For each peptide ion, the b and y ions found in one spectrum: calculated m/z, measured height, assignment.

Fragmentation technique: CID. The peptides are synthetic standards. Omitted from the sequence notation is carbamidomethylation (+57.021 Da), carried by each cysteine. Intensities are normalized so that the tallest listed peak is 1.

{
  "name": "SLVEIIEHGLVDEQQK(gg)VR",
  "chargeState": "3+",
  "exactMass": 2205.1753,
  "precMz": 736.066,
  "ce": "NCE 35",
  "mzs": [274.187,300.192,386.725,429.234,451.246,461.256,489.766,508.760,516.325,542.318,546.308,558.294,595.843,614.836,643.347,644.384,653.356,655.403,711.876,717.877,772.442,776.397,781.907,784.445,832.939,845.936,889.481,901.485,921.504,954.003,967.005,978.525,1003.537,1016.512,1060.079,1091.609,1115.580,1190.678,1228.664,1285.686,1305.705,1434.747,1562.806],
  "intensities": [0.06,0.10,0.06,0.10,0.05,0.05,0.07,0.16,0.32,0.12,0.20,0.12,0.11,0.13,0.42,0.39,0.31,0.11,0.39,1.00,0.23,0.13,0.11,0.06,0.26,0.55,0.30,0.24,0.48,0.46,0.13,0.15,0.61,0.33,0.06,0.17,0.09,0.21,0.09,0.04,0.08,0.03,0.01],
  "ion": ["y2","b3","y5(2+)","b4","y6(2+)","b8(2+)","b9(2+)","y7(2+)","y3","b5","b10(2+)","y8(2+)","b11(2+)","y9(2+)","y10(2+)","y4","b12(2+)","b6","y11(2+)","b13(2+)","y5","y12(2+)","b14(2+)","b7","y13(2+)","b15(2+)","y14(2+)","y6","b8","y15(2+)","b16(2+)","b9","y16(2+)","y7","y17(2+)","b10","y8","b11","y9","y10","b12","b13","b14"]
}

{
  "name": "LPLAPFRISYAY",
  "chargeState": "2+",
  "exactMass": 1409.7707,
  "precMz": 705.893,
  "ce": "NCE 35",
  "mzs": [211.144,253.118,324.228,395.265,398.247,416.182,508.764,544.282,579.837,600.824,615.356,616.298,639.386,649.351,772.399,795.488,908.572,919.467,995.604,1016.520,1087.557,1158.667,1200.641,1229.704,1297.694],
  "intensities": [0.05,0.03,0.05,0.19,0.01,0.02,0.06,0.06,0.11,0.02,0.23,0.15,0.03,0.25,0.03,0.06,0.07,0.02,0.09,1.00,0.27,0.11,0.15,0.07,0.02],
  "ion": ["b2","y2","b3","b4","b7(2+)","y3","y8(2+)","y9(2+)","b10(2+)","y10(2+)","b11(2+)","y5","b6","y11(2+)","y6","b7","b8","y7","b9","y8","y9","b10","y10","b11","y11"]
}

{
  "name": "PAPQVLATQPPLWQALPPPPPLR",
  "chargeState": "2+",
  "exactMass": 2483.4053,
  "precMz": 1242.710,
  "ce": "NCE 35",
  "mzs": [493.277,579.361,606.361,676.414,677.398,773.467,778.446,886.551,906.504,957.588,996.575,1003.557,1085.647,1110.139,1158.665,1213.694,1271.726,1399.773,1481.863,1527.832,1578.916,1598.869,1706.974,1711.953,1808.022,1809.006,1879.059],
  "intensities": [0.02,0.03,0.03,0.03,0.07,0.61,0.03,0.03,0.25,0.03,0.03,0.03,0.03,0.01,0.10,0.03,0.04,0.03,0.03,0.02,1.00,0.02,0.05,0.36,0.06,0.05,0.05],
  "ion": ["b5","y5","b6","y6","b7","y7","b8","y8","b9","y9","y18(2+)","b10","y10","y20(2+)","y21(2+)","b12","y11","b13","y13","b14","y14","b15","y15","b16","y16","b17","y17"]
}

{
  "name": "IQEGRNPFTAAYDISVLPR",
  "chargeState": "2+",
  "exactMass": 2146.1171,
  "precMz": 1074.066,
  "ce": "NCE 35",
  "mzs": [385.256,571.356,584.315,593.304,684.440,698.358,732.349,782.412,788.891,799.467,832.407,860.462,881.942,888.973,938.484,942.479,953.495,962.531,987.010,1017.524,1033.568,1043.527,1104.605,1114.564,1185.601,1205.652,1348.664,1352.721,1449.774,1463.691,1563.817,1576.775,1762.876,1875.960,1973.013],
  "intensities": [0.02,0.03,0.06,0.01,0.76,0.08,0.01,0.02,0.01,0.05,0.02,0.01,0.02,0.32,0.07,0.03,0.02,0.04,0.02,0.04,0.13,0.11,0.06,0.02,0.03,0.05,0.04,0.02,0.29,1.00,0.15,0.02,0.04,0.07,0.02],
  "ion": ["y3","y5","b5","b11(2+)","y6","b6","b13(2+)","y14(2+)","b14(2+)","y7","b15(2+)","y15(2+)","b16(2+)","y16(2+)","b17(2+)","b8","y17(2+)","y8","b18(2+)","y18(2+)","y9","b9","y10","b10","b11","y11","b12","y12","y13","b13","y14","b14","b16","b17","b18"]
}

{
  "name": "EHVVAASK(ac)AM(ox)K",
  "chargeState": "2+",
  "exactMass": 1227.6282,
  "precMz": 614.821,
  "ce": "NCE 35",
  "mzs": [267.109,294.148,304.164,311.665,347.680,365.185,366.177,382.702,432.236,432.732,465.246,468.251,481.771,535.291,536.283,541.769,550.300,607.320,622.323,693.360,694.352,764.397,863.466,864.457,935.495,962.534,1082.530,1099.593],
  "intensities": [0.14,0.03,0.05,0.03,0.14,0.08,0.27,0.02,0.01,0.04,0.11,0.08,0.05,0.16,0.30,0.13,0.16,1.00,0.13,0.32,0.16,0.35,0.36,0.25,0.03,0.21,0.02,0.01],
  "ion": ["b2","y2","b6(2+)","y5(2+)","b7(2+)","y3","b3","y7(2+)","y8(2+)","b8(2+)","b4","b9(2+)","y9(2+)","y4","b5","b10(2+)","y10(2+)","b6","y5","y6","b7","y7","y8","b8","b9","y9","b10","y10"]
}

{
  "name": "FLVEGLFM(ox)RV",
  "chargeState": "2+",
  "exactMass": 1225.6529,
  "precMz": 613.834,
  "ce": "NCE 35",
  "mzs": [261.160,274.187,360.228,369.702,421.223,434.223,483.758,489.271,540.299,546.292,555.294,568.291,659.376,681.375,738.397,806.445,867.439,953.480,966.508,1079.592],
  "intensities": [0.51,0.09,0.24,0.01,0.23,0.03,0.57,0.31,0.06,0.11,0.72,0.63,0.25,0.17,1.00,0.10,0.81,0.08,0.75,0.01],
  "ion": ["b2","y2","b3","y6(2+)","y3","y7(2+)","y8(2+)","b4","y9(2+)","b5","b9(2+)","y4","b6","y5","y6","b7","y7","b8","y8","y9"]
}

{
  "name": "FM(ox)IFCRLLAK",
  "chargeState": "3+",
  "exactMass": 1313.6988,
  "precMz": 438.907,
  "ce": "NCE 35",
  "mzs": [147.113,218.150,295.111,300.713,380.729,408.195,454.263,492.743,510.805,549.285,584.323,584.804],
  "intensities": [0.02,0.02,0.19,0.01,0.05,0.05,0.28,0.03,1.00,0.03,0.25,0.25],
  "ion": ["y1","y2","b2","y5(2+)","y6(2+)","b3","y7(2+)","b7(2+)","y8(2+)","b8(2+)","y9(2+)","b9(2+)"]
}

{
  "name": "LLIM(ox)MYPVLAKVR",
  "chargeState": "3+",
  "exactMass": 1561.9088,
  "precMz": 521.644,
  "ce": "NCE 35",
  "mzs": [175.119,227.175,293.705,340.259,391.766,402.282,473.319,487.295,538.818,586.404,612.336,618.335,668.878,725.420,781.399,782.525],
  "intensities": [0.01,0.11,0.01,0.02,0.07,0.02,0.13,0.03,0.18,0.04,0.50,0.02,1.00,0.07,0.02,0.06],
  "ion": ["y1","b2","y5(2+)","b3","y7(2+)","y3","y4","b4","y9(2+)","y5","y10(2+)","b5","y11(2+)","y12(2+)","b6","y7"]
}

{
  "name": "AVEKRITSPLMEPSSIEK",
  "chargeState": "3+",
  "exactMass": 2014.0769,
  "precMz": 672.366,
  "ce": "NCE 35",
  "mzs": [276.155,300.155,330.682,349.221,389.239,399.745,443.261,460.723,476.271,491.788,517.265,548.330,563.304,565.792,584.352,609.308,613.850,659.832,660.356,678.371,697.436,716.374,726.898,770.414,789.399,794.424,798.483,813.930,858.472,870.472,885.515,920.439,922.993,934.993,972.527,982.568,1033.523,1095.652,1130.576,1217.608,1226.693,1355.735],
  "intensities": [0.05,0.03,0.09,0.02,0.04,0.04,0.09,0.04,0.05,0.05,0.05,0.30,0.09,0.28,0.10,0.15,0.44,0.02,1.00,0.27,0.09,0.05,0.03,0.04,0.54,0.19,0.13,0.07,0.43,0.16,0.21,0.91,0.53,0.40,0.02,0.01,0.14,0.13,0.17,0.06,0.05,0.05],
  "ion": ["y2","b3","y6(2+)","b6(2+)","y3","b7(2+)","b8(2+)","y8(2+)","y4","b9(2+)","y9(2+)","b10(2+)","y5","y10(2+)","b5","y11(2+)","b11(2+)","y12(2+)","y6","b12(2+)","b6","y13(2+)","b13(2+)","b14(2+)","y7","y14(2+)","b7","b15(2+)","y15(2+)","b16(2+)","b8","y8","y16(2+)","b17(2+)","y17(2+)","b9","y9","b10","y10","y11","b11","b12"]
}

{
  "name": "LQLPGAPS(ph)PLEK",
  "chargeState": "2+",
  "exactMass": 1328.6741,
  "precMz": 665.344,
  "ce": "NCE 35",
  "mzs": [242.150,276.155,355.234,389.239,439.705,452.287,486.292,488.231,509.308,544.773,580.345,608.802,653.291,677.398,750.343,821.380,844.396,878.402,941.449,975.455,1054.533,1088.539,1183.576],
  "intensities": [0.37,0.02,0.42,0.02,0.01,0.02,0.05,0.05,0.02,0.27,0.28,0.08,0.05,0.02,0.29,0.03,0.01,0.08,0.02,1.00,0.02,0.16,0.04],
  "ion": ["b2","y2","b3","y3","y8(2+)","b4","y4","y9(2+)","b5","y10(2+)","b6","y11(2+)","y5","b7","y6","y7","b8","y8","b9","y9","b10","y10","b11"]
}

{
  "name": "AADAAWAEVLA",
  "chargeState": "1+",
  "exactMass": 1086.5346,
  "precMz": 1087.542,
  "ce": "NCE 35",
  "mzs": [400.183,586.262,657.299,786.342,885.410,998.494],
  "intensities": [0.14,0.14,0.71,0.29,1.00,0.14],
  "ion": ["b5","b6","b7","b8","b9","b10"]
}

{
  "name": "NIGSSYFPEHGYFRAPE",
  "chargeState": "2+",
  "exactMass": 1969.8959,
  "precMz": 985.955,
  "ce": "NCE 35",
  "mzs": [472.251,488.735,595.267,601.783,619.320,622.283,675.317,750.333,756.849,769.352,782.383,800.365,828.384,839.405,843.881,863.902,866.404,872.392,912.429,928.934,976.464,1105.506,1132.506,1189.527,1202.559,1349.627,1352.591,1499.659,1512.691,1599.723,1655.760,1686.755,1726.797,1743.776],
  "intensities": [0.04,0.02,0.02,0.03,0.10,0.02,0.04,0.03,0.04,0.05,0.07,0.07,0.12,0.32,0.06,0.27,0.02,0.34,0.32,0.06,0.12,0.06,0.13,0.04,1.00,0.25,0.06,0.05,0.05,0.04,0.03,0.02,0.05,0.04],
  "ion": ["y4","y8(2+)","b11(2+)","y10(2+)","y5","b6","y11(2+)","b13(2+)","y12(2+)","b7","y6","y13(2+)","b14(2+)","y7","y14(2+)","b15(2+)","b8","y15(2+)","b16(2+)","y16(2+)","y8","y9","b10","b11","y10","y11","b12","b13","y12","y13","b14","y14","b15","y15"]
}

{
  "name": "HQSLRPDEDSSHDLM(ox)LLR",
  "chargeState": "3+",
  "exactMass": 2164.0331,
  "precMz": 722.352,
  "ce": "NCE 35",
  "mzs": [266.125,274.665,288.203,311.675,331.207,353.157,360.201,388.720,401.287,417.714,457.250,466.241,482.236,500.766,539.749,544.282,548.323,583.265,601.795,622.342,626.781,661.407,666.317,695.311,752.824,772.357,776.433,809.366,834.422,850.407,906.949,913.492,939.426,950.465,963.464,995.968,1000.524,1014.494,1078.491,1087.556,1165.523,1331.626],
  "intensities": [0.12,0.03,0.06,0.06,0.21,0.06,0.06,0.06,0.09,0.18,0.15,0.12,0.09,0.12,0.27,0.24,0.27,0.15,0.21,0.21,0.12,0.45,0.39,0.88,0.42,0.09,0.27,0.15,0.27,0.18,0.12,0.12,0.09,1.00,0.12,0.24,0.09,0.55,0.24,0.15,0.03,0.06],
  "ion": ["b2","y4(2+)","y2","b5(2+)","y5(2+)","b3","b6(2+)","y6(2+)","y3","b7(2+)","y7(2+)","b4","b8(2+)","y8(2+)","b9(2+)","y9(2+)","y4","b10(2+)","y10(2+)","b5","b11(2+)","y5","y11(2+)","b12(2+)","b13(2+)","y13(2+)","y6","b14(2+)","b7","y14(2+)","y15(2+)","y7","b16(2+)","y16(2+)","b8","b17(2+)","y8","y17(2+)","b9","y9","b10","y11"]
}

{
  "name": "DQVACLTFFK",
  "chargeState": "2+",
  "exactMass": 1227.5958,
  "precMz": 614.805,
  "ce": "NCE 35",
  "mzs": [244.093,294.181,343.161,414.198,441.250,443.728,493.262,542.297,557.292,574.229,655.381,687.313,788.361,815.412,886.449,935.429,985.518,1082.498],
  "intensities": [0.48,0.08,0.27,0.11,0.25,0.13,0.02,0.23,0.04,0.06,0.10,0.11,0.14,0.37,1.00,0.06,0.67,0.09],
  "ion": ["b2","y2","b3","b4","y3","y7(2+)","y8(2+)","y4","y9(2+)","b5","y5","b6","b7","y6","y7","b8","y8","b9"]
}